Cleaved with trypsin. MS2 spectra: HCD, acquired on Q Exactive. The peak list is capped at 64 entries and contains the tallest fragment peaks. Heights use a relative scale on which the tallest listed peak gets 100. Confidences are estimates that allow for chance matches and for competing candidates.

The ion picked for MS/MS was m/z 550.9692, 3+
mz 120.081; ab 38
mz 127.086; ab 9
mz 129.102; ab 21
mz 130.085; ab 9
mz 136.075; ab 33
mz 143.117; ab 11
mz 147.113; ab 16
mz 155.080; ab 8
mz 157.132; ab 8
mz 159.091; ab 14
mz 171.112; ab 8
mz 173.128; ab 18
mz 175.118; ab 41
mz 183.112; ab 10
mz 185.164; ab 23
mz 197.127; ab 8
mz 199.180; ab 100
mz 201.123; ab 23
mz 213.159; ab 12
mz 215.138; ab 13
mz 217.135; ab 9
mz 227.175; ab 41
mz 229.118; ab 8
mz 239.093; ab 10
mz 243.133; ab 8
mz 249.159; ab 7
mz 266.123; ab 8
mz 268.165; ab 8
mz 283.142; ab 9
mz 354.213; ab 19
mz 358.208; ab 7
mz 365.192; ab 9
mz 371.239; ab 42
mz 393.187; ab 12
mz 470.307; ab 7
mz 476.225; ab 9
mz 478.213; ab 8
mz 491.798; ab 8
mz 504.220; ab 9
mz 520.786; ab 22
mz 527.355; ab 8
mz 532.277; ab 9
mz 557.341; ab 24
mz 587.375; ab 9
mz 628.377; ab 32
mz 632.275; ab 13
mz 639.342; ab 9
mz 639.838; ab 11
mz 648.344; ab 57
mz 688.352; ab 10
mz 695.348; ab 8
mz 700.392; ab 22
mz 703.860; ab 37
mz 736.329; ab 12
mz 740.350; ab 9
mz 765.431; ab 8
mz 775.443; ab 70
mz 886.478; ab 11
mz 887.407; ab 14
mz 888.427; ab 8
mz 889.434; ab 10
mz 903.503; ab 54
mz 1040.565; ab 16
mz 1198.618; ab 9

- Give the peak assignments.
  120.081: immonium F, 127.086: internal-PG-CO, 155.080: internal-PG, 175.118: y1+, 197.127: internal-VP, 199.180: a2+, 215.138: internal-LE-CO, 227.175: b2+, 243.133: internal-LE, 266.123: internal-HQ, 354.213: y3-NH3+, 371.239: y3+, 393.187: internal-PGTH, 470.307: y4+, 520.786: y9++, 557.341: y5+, 628.377: y6+, 639.342: y12-H2O++, 639.838: y12-NH3++, 648.344: y12++, 703.860: y13-H2O++, 775.443: y7+, 886.478: y8-NH3+, 903.503: y8+, 1040.565: y9+

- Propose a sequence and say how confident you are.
    LLEPGTHQFASVPVR 99%

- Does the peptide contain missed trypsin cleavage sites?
  No, none.

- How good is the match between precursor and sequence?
  Using the theoretical m/z of 550.9703, one obtains an error of -1.9 ppm.

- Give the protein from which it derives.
  Trichohyalin (TCHH, Q07283), residues 1912 to 1926.

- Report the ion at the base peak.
  The ion a2+ gives the peak at m/z 199.180; it corresponds to the first 2 residues (LL), charge 1+, minus CO.